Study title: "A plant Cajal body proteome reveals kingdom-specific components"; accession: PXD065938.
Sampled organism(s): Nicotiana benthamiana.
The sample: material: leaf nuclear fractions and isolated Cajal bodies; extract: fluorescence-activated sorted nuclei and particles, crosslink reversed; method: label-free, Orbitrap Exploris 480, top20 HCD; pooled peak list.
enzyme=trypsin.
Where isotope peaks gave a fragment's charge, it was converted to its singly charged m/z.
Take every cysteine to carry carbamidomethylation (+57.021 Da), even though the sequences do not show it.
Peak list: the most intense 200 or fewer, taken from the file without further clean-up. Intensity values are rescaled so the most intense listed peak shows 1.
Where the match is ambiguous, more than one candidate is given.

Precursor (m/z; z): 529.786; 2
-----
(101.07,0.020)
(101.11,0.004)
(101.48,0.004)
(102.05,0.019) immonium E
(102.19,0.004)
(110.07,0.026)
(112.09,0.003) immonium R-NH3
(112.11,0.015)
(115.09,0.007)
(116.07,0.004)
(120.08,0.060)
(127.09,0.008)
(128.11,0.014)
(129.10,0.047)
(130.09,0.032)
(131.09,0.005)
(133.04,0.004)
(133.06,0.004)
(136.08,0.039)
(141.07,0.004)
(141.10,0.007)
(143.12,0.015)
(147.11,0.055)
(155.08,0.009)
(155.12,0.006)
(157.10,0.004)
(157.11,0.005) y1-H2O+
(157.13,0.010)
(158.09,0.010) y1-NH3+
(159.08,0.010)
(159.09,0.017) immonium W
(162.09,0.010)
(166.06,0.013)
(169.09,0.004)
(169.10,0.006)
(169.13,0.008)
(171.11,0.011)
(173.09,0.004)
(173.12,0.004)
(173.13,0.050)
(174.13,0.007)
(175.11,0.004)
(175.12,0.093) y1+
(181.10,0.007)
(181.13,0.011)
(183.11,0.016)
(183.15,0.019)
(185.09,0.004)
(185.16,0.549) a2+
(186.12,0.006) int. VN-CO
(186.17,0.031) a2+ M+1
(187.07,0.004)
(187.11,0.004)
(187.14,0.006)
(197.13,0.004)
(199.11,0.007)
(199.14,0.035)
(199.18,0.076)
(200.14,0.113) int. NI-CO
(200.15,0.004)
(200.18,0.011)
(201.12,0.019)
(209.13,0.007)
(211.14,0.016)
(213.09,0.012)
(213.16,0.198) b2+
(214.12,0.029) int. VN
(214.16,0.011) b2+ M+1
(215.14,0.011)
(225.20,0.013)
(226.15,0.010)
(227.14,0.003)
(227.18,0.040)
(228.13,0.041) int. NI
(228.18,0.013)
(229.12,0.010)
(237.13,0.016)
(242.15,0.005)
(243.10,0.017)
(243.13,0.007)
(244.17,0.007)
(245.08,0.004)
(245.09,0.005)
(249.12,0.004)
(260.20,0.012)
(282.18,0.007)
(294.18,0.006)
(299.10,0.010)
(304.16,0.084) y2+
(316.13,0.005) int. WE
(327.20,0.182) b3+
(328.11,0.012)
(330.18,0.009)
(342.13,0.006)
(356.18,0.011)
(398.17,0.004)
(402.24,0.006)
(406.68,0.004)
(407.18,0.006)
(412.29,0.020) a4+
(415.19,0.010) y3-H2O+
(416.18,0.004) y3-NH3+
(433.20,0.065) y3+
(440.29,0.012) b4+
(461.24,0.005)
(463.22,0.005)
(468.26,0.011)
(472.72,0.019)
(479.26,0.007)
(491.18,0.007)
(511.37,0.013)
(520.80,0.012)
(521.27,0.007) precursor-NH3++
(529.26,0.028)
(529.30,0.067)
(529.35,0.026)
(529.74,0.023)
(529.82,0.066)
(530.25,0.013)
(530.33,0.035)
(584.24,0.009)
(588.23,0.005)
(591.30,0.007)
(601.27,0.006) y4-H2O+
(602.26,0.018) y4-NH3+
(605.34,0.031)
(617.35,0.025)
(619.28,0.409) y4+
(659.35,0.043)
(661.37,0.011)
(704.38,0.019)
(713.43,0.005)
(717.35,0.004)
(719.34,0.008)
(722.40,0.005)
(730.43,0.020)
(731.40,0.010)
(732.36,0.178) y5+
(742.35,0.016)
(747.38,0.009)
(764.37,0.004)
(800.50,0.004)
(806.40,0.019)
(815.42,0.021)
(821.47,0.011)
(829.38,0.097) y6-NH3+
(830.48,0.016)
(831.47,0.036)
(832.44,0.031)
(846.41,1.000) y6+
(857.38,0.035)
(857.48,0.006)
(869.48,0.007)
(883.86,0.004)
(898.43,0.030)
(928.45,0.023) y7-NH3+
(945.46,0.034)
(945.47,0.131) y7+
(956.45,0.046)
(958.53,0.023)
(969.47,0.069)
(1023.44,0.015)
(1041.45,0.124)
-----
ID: LVNIWEER
ID confidence: 99%
Alternative assignments: none in contention
Chemical formula: C48H75N13O14; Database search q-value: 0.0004; Order taken from the database: none